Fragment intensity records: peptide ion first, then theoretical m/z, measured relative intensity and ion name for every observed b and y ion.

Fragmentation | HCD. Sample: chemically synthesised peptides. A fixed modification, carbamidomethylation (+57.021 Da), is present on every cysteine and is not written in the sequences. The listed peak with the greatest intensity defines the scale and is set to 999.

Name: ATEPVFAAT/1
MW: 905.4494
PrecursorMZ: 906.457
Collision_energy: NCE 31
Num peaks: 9
173.092 490 b2
191.103 470 y2
302.135 270 b3
399.187 460 b4
409.208 709 y4
498.256 629 b5
605.329 999 y6
645.324 470 b6
716.361 390 b7

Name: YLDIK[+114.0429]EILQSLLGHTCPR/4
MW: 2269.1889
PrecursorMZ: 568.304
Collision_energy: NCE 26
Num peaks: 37
272.172 10 y2
277.155 270 b2
335.658 20 y5^2
364.169 50 y6^2
374.205 20 b5^2
390.201 30 y10^3
392.182 140 b3
420.711 70 y7^2
427.896 70 y11^3
432.202 20 y3
438.727 30 b6^2
465.591 20 y12^3
477.253 110 y8^2
495.269 60 b7^2
505.266 50 b4
520.769 420 y9^2
533.250 40 y4
551.811 50 b8^2
584.798 619 y10^2
589.317 350 y14^3
615.840 20 b9^2
627.012 250 y15^3
641.340 569 y11^2
659.356 120 b10^2
665.354 999 y16^3
670.309 30 y5
697.882 140 y12^2
703.049 240 y17^3
727.330 100 y6
747.404 30 b5
762.404 220 y13^2
840.414 40 y7
876.446 110 b6
883.473 90 y14^2
989.530 120 b7
1040.531 20 y9
1102.614 20 b8

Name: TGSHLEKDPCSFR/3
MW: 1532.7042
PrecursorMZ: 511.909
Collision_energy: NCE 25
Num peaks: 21
159.076 40 b2
175.119 20 y1
333.655 999 y5^2
377.198 20 b7^2
383.167 130 b4
391.169 110 y6^2
409.219 140 y3
434.712 609 b8^2
455.216 40 y7^2
483.238 40 b9^2
496.251 110 b5
519.737 170 y8^2
569.250 140 y4
576.279 300 y9^2
625.294 120 b6
644.809 120 y10^2
666.303 619 y5
716.836 90 y12^2
753.389 80 b7
781.330 40 y6
868.416 290 b8

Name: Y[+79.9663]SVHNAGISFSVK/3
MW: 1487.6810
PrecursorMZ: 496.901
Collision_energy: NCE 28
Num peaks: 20
147.113 210 y1
246.181 70 y2
284.160 60 y5^2
331.069 20 b2
333.213 210 y3
340.703 20 y6^2
376.642 70 b6^2
405.153 70 b7^2
480.282 180 y4
530.283 150 y10^2
567.196 50 b4
567.314 999 y5
579.817 20 y11^2
623.333 100 y12^2
680.398 140 y6
681.239 250 b5
737.419 220 y7
752.276 90 b6
809.298 819 b7
922.382 50 b8

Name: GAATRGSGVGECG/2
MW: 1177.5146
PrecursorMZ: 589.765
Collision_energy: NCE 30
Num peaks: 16
129.066 70 b2
236.070 979 y2
365.113 20 y3
422.134 90 y4
457.252 60 b5
472.233 80 b11^2
521.202 30 y5
552.249 30 b12^2
601.305 70 b7
658.327 100 b8
757.395 549 b9
814.417 220 b10
878.378 30 y9
943.459 999 b11
979.426 70 y10
1050.463 30 y11

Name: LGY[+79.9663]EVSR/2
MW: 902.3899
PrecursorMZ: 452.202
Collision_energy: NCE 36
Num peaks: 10
171.113 70 b2
175.119 220 y1
262.151 220 y2
361.219 200 y3
395.660 20 y6^2
414.142 50 b3
490.262 180 y4
543.185 20 b4
733.292 230 y5
790.313 999 y6

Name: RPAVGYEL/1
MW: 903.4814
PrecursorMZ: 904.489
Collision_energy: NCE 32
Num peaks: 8
254.161 699 b2
325.198 120 b3
424.267 110 b4
481.288 70 b5
580.298 50 y5
644.352 100 b6
748.388 430 y7
773.394 999 b7

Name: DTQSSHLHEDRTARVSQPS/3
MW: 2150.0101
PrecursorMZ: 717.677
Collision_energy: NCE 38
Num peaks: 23
106.050 40 y1
203.103 539 y2
217.082 200 b2
345.140 40 b3
432.173 30 b4
501.278 270 y9^2
558.791 310 y10^2
623.313 170 y11^2
656.263 50 b6
691.842 539 y12^2
744.400 40 y7
748.384 440 y13^2
769.348 50 b7
816.914 450 y14^2
845.448 80 y8
860.430 490 y15^2
867.419 20 b15^2
903.946 999 y16^2
906.406 20 b8
967.975 220 y17^2
974.965 30 b17^2
1001.549 80 y9
1116.576 20 y10

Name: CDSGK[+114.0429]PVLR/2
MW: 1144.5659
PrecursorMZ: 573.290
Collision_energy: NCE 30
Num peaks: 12
175.119 200 y1
276.065 250 b2
288.203 80 y2
363.097 130 b3
420.118 30 b4
435.761 90 y7^2
484.324 999 y4
662.256 170 b5
726.462 90 y5
783.484 270 y6
870.516 440 y7
985.543 140 y8